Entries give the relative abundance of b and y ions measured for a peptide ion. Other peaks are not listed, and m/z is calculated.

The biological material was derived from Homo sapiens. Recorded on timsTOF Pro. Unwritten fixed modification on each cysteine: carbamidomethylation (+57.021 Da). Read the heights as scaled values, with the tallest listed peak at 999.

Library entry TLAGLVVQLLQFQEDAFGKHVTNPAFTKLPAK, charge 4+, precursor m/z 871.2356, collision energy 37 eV
- 215.139 (354) = b2,
- 286.176 (999) = b3,
- 315.203 (765) = y3,
- 343.198 (177) = b4,
- 456.282 (510) = b5,
- 543.819 (64) = y10²⁺,
- 555.350 (588) = b6,
- 712.406 (78) = y13²⁺,
- 782.477 (149) = b8,
- 875.535 (609) = y8,
- 914.017 (439) = y17²⁺,
- 971.531 (567) = y18²⁺,
- 1008.645 (71) = b10,
- 1100.081 (928) = y20²⁺,
- 1237.645 (553) = y22²⁺,
- 1294.187 (609) = y23²⁺

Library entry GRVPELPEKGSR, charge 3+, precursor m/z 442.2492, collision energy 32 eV
- 313.198 (387) = b3,
- 319.172 (248) = y3,
- 447.267 (999) = y4,
- 539.294 (751) = b5,
- 576.310 (416) = y5,
- 652.378 (260) = b6,
- 673.363 (543) = y6,
- 786.447 (318) = y7

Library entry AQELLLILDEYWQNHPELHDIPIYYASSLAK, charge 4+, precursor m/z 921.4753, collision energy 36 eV
- 329.146 (320) = b3,
- 442.230 (999) = b4,
- 555.314 (439) = b5,
- 556.803 (381) = y10²⁺,
- 576.335 (103) = y6,
- 613.345 (275) = y11²⁺,
- 668.398 (294) = b6,
- 739.388 (282) = y13²⁺,
- 739.398 (187) = y7,
- 781.482 (118) = b7,
- 894.566 (297) = b8,
- 902.462 (198) = y8,
- 908.978 (332) = y16²⁺,
- 977.507 (309) = y17²⁺,
- 1009.593 (153) = b9,
- 1015.546 (187) = y9,
- 1034.529 (439) = y18²⁺,
- 1112.599 (275) = y10,
- 1273.129 (435) = y21²⁺,
- 1337.651 (84) = y22²⁺,
- 1395.164 (255) = y23²⁺

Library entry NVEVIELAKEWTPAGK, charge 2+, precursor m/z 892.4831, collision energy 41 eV
- 343.161 (999) = b3,
- 372.224 (652) = y4,
- 442.230 (908) = b4,
- 473.272 (512) = y5,
- 555.314 (256) = b5,
- 659.351 (463) = y6,
- 684.356 (548) = b6,
- 788.394 (670) = y7,
- 797.440 (439) = b7,
- 868.477 (366) = b8,
- 916.489 (439) = y8,
- 987.526 (341) = y9,
- 1100.610 (207) = y10,
- 1229.652 (341) = y11,
- 1311.694 (244) = b11,
- 1342.737 (384) = y12,
- 1412.742 (378) = b12

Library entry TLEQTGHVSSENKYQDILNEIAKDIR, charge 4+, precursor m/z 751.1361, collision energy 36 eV
- 266.166 (390) = y4²⁺,
- 288.203 (670) = y2,
- 422.748 (816) = y7²⁺,
- 472.240 (408) = b4,
- 536.311 (548) = y9²⁺,
- 602.362 (999) = y5,
- 630.309 (335) = b6,
- 714.396 (414) = y12²⁺,
- 715.446 (487) = y6,
- 795.928 (366) = y13²⁺,
- 844.489 (286) = y7,
- 866.437 (274) = b8,
- 953.469 (122) = b9,
- 958.532 (299) = y8,
- 965.961 (378) = b17²⁺,
- 1022.503 (530) = b18²⁺,
- 1068.550 (530) = y18²⁺,
- 1079.524 (195) = b19²⁺,
- 1118.084 (317) = y19²⁺,
- 1144.046 (512) = b20²⁺,
- 1357.667 (250) = b24²⁺

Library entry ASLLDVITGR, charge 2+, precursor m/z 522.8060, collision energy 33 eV
- 272.160 (999) = b3,
- 446.272 (652) = y4,
- 545.341 (866) = y5,
- 660.367 (948) = y6,
- 870.493 (907) = b9

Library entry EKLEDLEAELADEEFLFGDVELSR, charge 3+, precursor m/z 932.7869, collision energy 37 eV
- 504.278 (234) = y4,
- 603.346 (104) = y5,
- 718.373 (327) = y6,
- 728.383 (284) = b6,
- 743.351 (261) = b13²⁺,
- 775.394 (999) = y7,
- 807.873 (384) = b14²⁺,
- 857.425 (173) = b7,
- 881.407 (207) = b15²⁺,
- 922.463 (280) = y8,
- 928.462 (626) = b8,
- 937.949 (442) = b16²⁺,
- 1011.483 (250) = b17²⁺,
- 1035.547 (365) = y9,
- 1039.994 (246) = b18²⁺,
- 1057.505 (269) = b9,
- 1097.507 (369) = b19²⁺,
- 1170.589 (261) = b10,
- 1182.615 (384) = y10,
- 1211.563 (415) = b21²⁺,
- 1241.626 (196) = b11,
- 1268.105 (215) = b22²⁺,
- 1555.728 (158) = y13

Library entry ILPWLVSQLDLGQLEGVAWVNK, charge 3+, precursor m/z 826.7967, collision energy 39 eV
- 261.156 (295) = y2,
- 360.224 (833) = y3,
- 387.219 (105) = y7²⁺,
- 508.282 (356) = y9²⁺,
- 510.307 (159) = b4,
- 546.303 (261) = y4,
- 617.341 (999) = y5,
- 623.392 (254) = b5,
- 657.364 (122) = y12²⁺,
- 716.409 (210) = y6,
- 722.460 (606) = b6,
- 771.420 (149) = y14²⁺,
- 773.430 (630) = y7,
- 809.492 (152) = b7,
- 835.449 (186) = y15²⁺,
- 878.965 (359) = y16²⁺,
- 902.473 (295) = y8,
- 937.551 (180) = b8,
- 1015.557 (278) = y9,
- 1050.635 (119) = b9,
- 1126.607 (169) = y20²⁺,
- 1143.616 (257) = y10,
- 1165.662 (71) = b10,
- 1200.637 (203) = y11,
- 1278.746 (41) = b11,
- 1313.721 (237) = y12,
- 1541.832 (149) = y14

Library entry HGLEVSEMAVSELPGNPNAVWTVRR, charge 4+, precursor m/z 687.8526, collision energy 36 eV
- 531.336 (265) = y4,
- 536.283 (156) = b5,
- 549.812 (816) = y9²⁺,
- 606.833 (775) = y10²⁺,
- 623.315 (428) = b6,
- 683.871 (999) = y12²⁺,
- 717.415 (82) = y5,
- 752.357 (428) = b7,
- 804.934 (177) = y14²⁺,
- 848.450 (489) = y15²⁺,
- 883.398 (625) = b8,
- 897.984 (306) = y16²⁺,
- 933.503 (476) = y17²⁺,
- 954.435 (754) = b9,
- 1053.503 (320) = b10,
- 1269.578 (340) = b12

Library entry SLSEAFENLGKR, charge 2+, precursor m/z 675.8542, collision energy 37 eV
- 288.155 (999) = b3,
- 360.235 (610) = y3,
- 417.198 (449) = b4,
- 473.319 (567) = y4,
- 587.362 (889) = y5,
- 716.405 (610) = y6,
- 863.473 (610) = y7,
- 934.510 (703) = y8,
- 1063.553 (728) = y9,
- 1150.585 (643) = y10

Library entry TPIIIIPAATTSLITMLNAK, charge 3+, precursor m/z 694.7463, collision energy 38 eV
- 218.150 (318) = y2,
- 312.192 (228) = b3,
- 332.193 (214) = y3,
- 425.276 (564) = b4,
- 445.277 (136) = y4,
- 538.360 (646) = b5,
- 576.317 (492) = y5,
- 651.444 (999) = b6,
- 677.365 (592) = y6,
- 748.497 (210) = b7,
- 790.449 (856) = y7,
- 819.534 (114) = b8,
- 890.571 (210) = b9,
- 903.533 (342) = y8,
- 990.565 (225) = y9,
- 991.619 (136) = b10,
- 1091.613 (203) = y10,
- 1263.698 (157) = y12

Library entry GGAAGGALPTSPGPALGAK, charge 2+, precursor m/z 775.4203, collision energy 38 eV
- 275.171 (810) = y3,
- 314.146 (531) = b5,
- 442.204 (612) = b7,
- 555.289 (720) = b8,
- 613.367 (261) = y7,
- 652.341 (396) = b9,
- 710.420 (999) = y8,
- 797.452 (864) = y9,
- 898.499 (513) = y10,
- 995.552 (945) = y11,
- 1108.636 (648) = y12,
- 1236.695 (441) = y14,
- 1293.716 (369) = y15,
- 1364.753 (261) = y16

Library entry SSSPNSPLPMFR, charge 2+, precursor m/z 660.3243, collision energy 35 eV
- 550.281 (999) = y4,
- 657.284 (122) = b7,
- 663.365 (500) = y5,
- 760.417 (899) = y6,
- 847.449 (966) = y7,
- 867.421 (389) = b9,
- 961.492 (677) = y8,
- 1058.545 (710) = y9

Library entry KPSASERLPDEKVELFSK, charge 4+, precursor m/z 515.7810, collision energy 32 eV
- 234.145 (532) = y2,
- 361.708 (66) = y6²⁺,
- 381.213 (554) = y3,
- 425.755 (292) = y7²⁺,
- 483.772 (999) = b9²⁺,
- 494.297 (423) = y4,
- 541.285 (875) = b10²⁺,
- 600.299 (671) = b6,
- 605.807 (539) = b11²⁺,
- 623.340 (620) = y5,
- 669.854 (525) = b12²⁺,
- 719.388 (467) = b13²⁺,
- 722.408 (591) = y6,
- 850.503 (66) = y7,
- 917.981 (613) = y16²⁺